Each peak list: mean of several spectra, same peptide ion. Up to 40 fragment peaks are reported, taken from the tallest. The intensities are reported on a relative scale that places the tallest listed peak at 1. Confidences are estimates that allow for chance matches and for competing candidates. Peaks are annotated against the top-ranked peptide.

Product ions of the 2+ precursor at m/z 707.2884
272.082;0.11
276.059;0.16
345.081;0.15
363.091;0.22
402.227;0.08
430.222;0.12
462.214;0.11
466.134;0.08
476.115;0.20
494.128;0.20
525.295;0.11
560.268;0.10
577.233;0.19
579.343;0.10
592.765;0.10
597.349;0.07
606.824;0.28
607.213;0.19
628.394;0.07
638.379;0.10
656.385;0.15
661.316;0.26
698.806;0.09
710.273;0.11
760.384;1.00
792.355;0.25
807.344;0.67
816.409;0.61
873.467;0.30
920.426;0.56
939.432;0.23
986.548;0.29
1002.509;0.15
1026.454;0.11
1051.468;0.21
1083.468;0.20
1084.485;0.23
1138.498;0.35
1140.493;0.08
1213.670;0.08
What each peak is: 807.344: y7, 920.426: y8, 1138.498: y10, 363.091: b3, 1051.468: y9, 476.115: b4-H2O, 494.128: b4, 607.213: b5, 577.233: y5, 276.059: b2, 345.081: b3-H2O, 462.214: y4, 466.134: a4
Suggested sequence: DC[Carbamidomethyl]SMLVMDEADK (99%)
Elemental formula: C55H92N14O23S3
Theoretical neutral mass: 1412.5622 Da
Bond coverage: 6 of 11
Order not fixed by the main ion series: D1-C2, V6-M7, E9-K12

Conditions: Species: Zea mays. Acquired with CID fragmentation.